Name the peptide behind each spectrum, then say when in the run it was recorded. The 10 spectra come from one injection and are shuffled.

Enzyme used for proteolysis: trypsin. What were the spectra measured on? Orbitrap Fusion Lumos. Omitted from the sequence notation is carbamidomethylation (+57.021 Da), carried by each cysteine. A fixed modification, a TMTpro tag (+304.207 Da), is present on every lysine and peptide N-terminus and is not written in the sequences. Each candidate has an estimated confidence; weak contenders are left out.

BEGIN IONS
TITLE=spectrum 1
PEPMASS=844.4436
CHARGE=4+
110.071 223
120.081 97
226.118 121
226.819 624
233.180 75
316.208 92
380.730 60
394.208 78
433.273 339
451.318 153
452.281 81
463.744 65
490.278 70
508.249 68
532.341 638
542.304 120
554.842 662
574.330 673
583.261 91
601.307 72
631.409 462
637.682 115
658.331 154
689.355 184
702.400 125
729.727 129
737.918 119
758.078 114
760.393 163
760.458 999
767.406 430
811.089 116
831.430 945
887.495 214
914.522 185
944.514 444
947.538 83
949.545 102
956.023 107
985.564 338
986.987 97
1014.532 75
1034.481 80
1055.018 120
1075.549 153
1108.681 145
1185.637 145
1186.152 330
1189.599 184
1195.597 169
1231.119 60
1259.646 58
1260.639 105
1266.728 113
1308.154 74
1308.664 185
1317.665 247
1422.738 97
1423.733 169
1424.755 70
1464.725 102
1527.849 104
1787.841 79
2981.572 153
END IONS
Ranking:
- QVVEPGAPALHAIADHFGANMIAADGTLQR (confident)
Peak labels: 110.071 immonium H | 120.081 immonium F | 226.118 internal PGA | 394.208 internal PGAPA | 433.273 b1 | 490.278 internal PALHA | 532.341 b2 | 574.330 y5 | 631.409 b3 | 637.682 b16³⁺ | 689.355 y6 | 702.400 b11²⁺ | 737.918 b12²⁺ | 760.393 y7 | 760.458 b4 | 767.406 b20³⁺ | 811.089 b21³⁺ | 831.430 y8 | 887.495 b15²⁺ | 914.522 b6 | 944.514 y9 | 956.023 b16²⁺ | 985.564 b7 | 1055.018 y20²⁺ | 1075.549 y10 | 1189.599 y11 | 1195.597 y23²⁺ | 1231.119 y24²⁺ | 1259.646 y25²⁺ | 1260.639 y12 | 1266.728 b10 | 1308.154 y26²⁺ | 1308.664 y26²⁺+i | 1317.665 y13 | 1464.725 y14 | 1787.841 y17
Retention time: 83.7 min

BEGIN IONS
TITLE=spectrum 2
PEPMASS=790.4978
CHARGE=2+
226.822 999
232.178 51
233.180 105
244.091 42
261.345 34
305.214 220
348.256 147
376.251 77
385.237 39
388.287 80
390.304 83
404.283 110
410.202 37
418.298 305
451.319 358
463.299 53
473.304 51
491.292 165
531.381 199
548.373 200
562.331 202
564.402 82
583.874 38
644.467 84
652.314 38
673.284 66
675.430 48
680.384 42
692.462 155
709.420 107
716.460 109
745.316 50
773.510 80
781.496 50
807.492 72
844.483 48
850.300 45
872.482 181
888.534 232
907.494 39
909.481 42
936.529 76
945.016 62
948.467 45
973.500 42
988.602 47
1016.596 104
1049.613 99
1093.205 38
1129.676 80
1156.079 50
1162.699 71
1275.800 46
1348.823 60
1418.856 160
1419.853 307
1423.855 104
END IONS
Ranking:
- LLLEDQLK (confident)
Peak labels: 305.214 tag ion | 390.304 a1 | 418.298 b1 | 451.319 y1 | 531.381 b2 | 564.402 y2 | 644.467 b3 | 675.430 y3-NH3 | 692.462 y3 | 773.510 b4 | 781.496 p-H2O²⁺ | 807.492 y4 | 888.534 b5 | 936.529 y5 | 988.602 a6 | 1016.596 b6 | 1049.613 y6 | 1129.676 b7 | 1162.699 y7
Retention time: 79.0 min

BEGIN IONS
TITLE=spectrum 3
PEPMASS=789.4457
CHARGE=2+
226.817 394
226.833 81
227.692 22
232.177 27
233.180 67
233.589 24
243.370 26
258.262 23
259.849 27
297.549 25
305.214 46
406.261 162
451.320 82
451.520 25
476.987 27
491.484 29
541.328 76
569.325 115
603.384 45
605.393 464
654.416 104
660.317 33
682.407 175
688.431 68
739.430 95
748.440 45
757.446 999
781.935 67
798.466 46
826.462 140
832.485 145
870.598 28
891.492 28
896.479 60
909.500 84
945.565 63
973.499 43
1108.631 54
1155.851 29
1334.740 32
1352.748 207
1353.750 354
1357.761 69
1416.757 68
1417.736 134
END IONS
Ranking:
- TYIGSM[+15.9949]PGK (confident)
Peak labels: 305.214 tag ion | 406.261 b1 | 451.320 y1 | 541.328 a2 | 569.325 b2 | 605.393 y3 | 654.416 a3 | 682.407 b3 | 688.431 y4-CH4SO | 739.430 b4 | 757.446 p-CH4SO²⁺ | 798.466 a5 | 826.462 b5 | 832.485 y6-CH4SO | 896.479 y6 | 909.500 b6-CH4SO | 945.565 y7-CH4SO | 973.499 b6 | 1108.631 y8-CH4SO
Retention time: 49.1 min

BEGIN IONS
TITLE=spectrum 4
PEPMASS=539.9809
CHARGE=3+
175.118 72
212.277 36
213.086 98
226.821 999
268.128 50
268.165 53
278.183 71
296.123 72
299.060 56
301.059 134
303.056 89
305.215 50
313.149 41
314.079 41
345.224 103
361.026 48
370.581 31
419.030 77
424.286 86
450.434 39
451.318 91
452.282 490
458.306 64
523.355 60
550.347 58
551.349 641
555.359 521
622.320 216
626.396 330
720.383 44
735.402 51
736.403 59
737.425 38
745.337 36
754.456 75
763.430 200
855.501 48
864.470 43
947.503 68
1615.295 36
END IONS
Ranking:
- FVPDTQAPLGIR (confident)
Peak labels: 175.118 y1 | 213.086 internal PD | 268.165 internal PLG | 278.183 y5²⁺ | 305.215 tag ion | 345.224 y3 | 424.286 a1 | 452.282 b1 | 458.306 y4 | 523.355 a2 | 551.349 b2 | 555.359 y5 | 626.396 y6 | 737.425 y7-NH3 | 754.456 y7 | 763.430 b4 | 855.501 y8 | 864.470 b5
Retention time: 73.5 min

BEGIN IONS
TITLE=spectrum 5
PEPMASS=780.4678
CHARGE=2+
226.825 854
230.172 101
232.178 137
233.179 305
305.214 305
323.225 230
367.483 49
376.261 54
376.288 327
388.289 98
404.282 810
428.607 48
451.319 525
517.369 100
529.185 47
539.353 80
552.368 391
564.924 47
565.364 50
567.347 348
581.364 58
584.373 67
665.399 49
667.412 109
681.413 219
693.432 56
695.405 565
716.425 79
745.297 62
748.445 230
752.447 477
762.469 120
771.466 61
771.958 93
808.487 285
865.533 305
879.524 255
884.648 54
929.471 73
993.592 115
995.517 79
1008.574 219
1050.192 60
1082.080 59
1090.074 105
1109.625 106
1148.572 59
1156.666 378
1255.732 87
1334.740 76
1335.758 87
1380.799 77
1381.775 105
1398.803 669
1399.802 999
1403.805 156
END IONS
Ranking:
- VYQLAETK (confident)
Peak labels: 305.214 tag ion | 376.288 a1 | 404.282 b1 | 451.319 y1 | 539.353 a2 | 552.368 y2 | 567.347 b2 | 667.412 a3 | 681.413 y3 | 695.405 b3 | 752.447 y4 | 771.466 p-H2O²⁺ | 771.958 p-NH3²⁺ | 808.487 b4 | 865.533 y5 | 879.524 b5 | 993.592 y6 | 1008.574 b6 | 1109.625 b7 | 1156.666 y7
Retention time: 62.6 min

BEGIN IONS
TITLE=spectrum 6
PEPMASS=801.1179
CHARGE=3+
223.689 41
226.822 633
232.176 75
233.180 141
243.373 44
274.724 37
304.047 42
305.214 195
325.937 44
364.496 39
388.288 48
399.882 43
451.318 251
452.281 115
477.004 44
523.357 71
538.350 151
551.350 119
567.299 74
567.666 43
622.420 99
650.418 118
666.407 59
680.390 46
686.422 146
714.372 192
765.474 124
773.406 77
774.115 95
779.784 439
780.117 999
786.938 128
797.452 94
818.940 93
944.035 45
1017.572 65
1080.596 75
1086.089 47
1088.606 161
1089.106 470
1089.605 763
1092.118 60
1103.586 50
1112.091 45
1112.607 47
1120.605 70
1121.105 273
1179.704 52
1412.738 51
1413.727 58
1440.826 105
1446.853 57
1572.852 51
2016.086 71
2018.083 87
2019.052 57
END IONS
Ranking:
- FVVM[+15.9949]PGRDTVVDVQSK (confident)
Peak labels: 305.214 tag ion | 451.318 y1 | 452.281 b1 | 523.357 a2 | 538.350 y2 | 551.350 b2 | 622.420 a3 | 650.418 b3 | 666.407 y3 | 765.474 y4 | 779.784 p-CH4SO³⁺ | 780.117 p-CH4SO³⁺+i | 797.452 b4 | 818.940 b12²⁺
Retention time: 65.8 min

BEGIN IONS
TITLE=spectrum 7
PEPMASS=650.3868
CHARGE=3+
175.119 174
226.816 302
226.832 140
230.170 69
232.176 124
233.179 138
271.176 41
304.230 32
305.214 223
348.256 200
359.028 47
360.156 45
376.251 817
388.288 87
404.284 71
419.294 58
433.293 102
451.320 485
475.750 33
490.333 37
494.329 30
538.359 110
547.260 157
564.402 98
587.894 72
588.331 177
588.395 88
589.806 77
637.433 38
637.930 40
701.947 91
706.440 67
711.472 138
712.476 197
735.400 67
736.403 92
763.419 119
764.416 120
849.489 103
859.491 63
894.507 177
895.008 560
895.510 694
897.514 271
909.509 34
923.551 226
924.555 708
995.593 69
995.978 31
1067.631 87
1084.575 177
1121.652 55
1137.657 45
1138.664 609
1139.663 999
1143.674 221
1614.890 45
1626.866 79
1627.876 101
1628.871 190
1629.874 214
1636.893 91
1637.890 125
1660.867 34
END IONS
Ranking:
- AGKPLVVEAWDR (confident)
Peak labels: 175.119 y1 | 305.214 tag ion | 348.256 a1 | 376.251 b1 | 433.293 b3²⁺ | 538.359 b5²⁺ | 547.260 y4 | 587.894 b6²⁺ | 588.395 b6²⁺+i | 637.433 b7²⁺ | 637.930 b7²⁺+i | 701.947 b8²⁺ | 1084.575 y9
Retention time: 67.8 min

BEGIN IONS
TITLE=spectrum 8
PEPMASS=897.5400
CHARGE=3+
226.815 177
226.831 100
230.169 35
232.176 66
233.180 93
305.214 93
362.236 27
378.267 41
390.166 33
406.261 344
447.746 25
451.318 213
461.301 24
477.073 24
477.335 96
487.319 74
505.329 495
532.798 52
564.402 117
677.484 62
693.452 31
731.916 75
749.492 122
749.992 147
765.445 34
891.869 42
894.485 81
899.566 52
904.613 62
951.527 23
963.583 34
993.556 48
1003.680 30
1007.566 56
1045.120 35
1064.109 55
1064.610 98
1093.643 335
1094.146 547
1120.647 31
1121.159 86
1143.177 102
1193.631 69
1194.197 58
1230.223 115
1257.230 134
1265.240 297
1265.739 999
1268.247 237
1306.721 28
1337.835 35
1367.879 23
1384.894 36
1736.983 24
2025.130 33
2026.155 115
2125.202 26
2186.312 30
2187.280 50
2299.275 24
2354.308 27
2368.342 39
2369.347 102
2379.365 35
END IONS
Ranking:
- TVPYEVAEIRPQVGGIIIK (confident)
Peak labels: 305.214 tag ion | 378.267 a1 | 390.166 internal PYE | 406.261 b1 | 451.318 y1 | 477.335 a2 | 487.319 b2-H2O | 505.329 b2 | 564.402 y2 | 677.484 y3 | 731.916 b10²⁺ | 749.492 y11²⁺ | 749.992 y11²⁺+i | 765.445 b4 | 891.869 p-NH3³⁺ | 894.485 b5 | 904.613 y6 | 963.583 y15²⁺ | 993.556 b6 | 1003.680 y7 | 1007.566 b16²⁺ | 1045.120 y16²⁺ | 1064.109 b17²⁺ | 1064.610 b17²⁺+i | 1093.643 y17²⁺ | 1094.146 y17²⁺+i | 1120.647 b18²⁺ | 1143.177 y18²⁺ | 1193.631 b8 | 1306.721 b9 | 1367.879 y10-NH3 | 1384.894 y10
Retention time: 82.6 min

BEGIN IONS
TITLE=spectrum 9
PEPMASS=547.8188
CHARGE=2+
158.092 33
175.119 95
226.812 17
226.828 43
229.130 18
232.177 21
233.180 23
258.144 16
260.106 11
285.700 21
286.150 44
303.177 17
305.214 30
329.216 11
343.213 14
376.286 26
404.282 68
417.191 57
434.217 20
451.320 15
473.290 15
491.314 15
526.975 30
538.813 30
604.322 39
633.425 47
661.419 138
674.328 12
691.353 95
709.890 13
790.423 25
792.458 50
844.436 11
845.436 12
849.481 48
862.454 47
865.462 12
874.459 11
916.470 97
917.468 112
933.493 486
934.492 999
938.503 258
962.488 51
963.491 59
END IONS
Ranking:
- VSGIMGAR (confident)
Peak labels: 158.092 y1-NH3 | 175.119 y1 | 229.130 y2-NH3 | 258.144 internal SGI | 260.106 internal MGA | 286.150 y3-NH3 | 303.177 y3 | 305.214 tag ion | 376.286 a1 | 404.282 b1 | 417.191 y4-NH3 | 434.217 y4 | 491.314 b2 | 538.813 p-H2O²⁺ | 604.322 y6 | 633.425 a4 | 661.419 b4 | 674.328 y7-NH3 | 691.353 y7 | 792.458 b5 | 849.481 b6
Retention time: 52.5 min

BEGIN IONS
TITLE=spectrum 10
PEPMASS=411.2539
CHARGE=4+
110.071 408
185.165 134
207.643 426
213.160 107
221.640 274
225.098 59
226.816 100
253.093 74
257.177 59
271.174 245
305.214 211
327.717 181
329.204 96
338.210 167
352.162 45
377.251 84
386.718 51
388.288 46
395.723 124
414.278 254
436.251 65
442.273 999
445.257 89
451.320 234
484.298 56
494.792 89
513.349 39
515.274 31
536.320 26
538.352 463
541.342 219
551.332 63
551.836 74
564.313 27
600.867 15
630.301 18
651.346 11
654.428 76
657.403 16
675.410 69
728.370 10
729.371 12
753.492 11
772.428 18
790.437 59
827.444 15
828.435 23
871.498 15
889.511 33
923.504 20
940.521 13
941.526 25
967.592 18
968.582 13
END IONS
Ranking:
- HVLVVDHSK (confident)
Peak labels: 110.071 immonium H | 185.165 internal VL-CO | 213.160 internal VL | 221.640 b1²⁺ | 225.098 internal HS | 253.093 internal DH | 271.174 b2²⁺ | 305.214 tag ion | 327.717 b3²⁺ | 329.204 y3-H2O²⁺ | 338.210 y3²⁺ | 352.162 internal VDH | 377.251 b4²⁺ | 386.718 y4-H2O²⁺ | 395.723 y4²⁺ | 414.278 a1 | 436.251 y5-H2O²⁺ | 442.273 b1 | 445.257 y5²⁺ | 451.320 y1 | 484.298 b6²⁺ | 494.792 y6²⁺ | 513.349 a2 | 538.352 y2 | 541.342 b2 | 551.332 y7²⁺ | 551.836 y7²⁺+i | 600.867 y8²⁺ | 654.428 b3 | 657.403 y3-H2O | 675.410 y3 | 753.492 b4 | 772.428 y4-H2O | 790.437 y4 | 871.498 y5-H2O | 889.511 y5 | 967.592 b6
Retention time: 42.1 min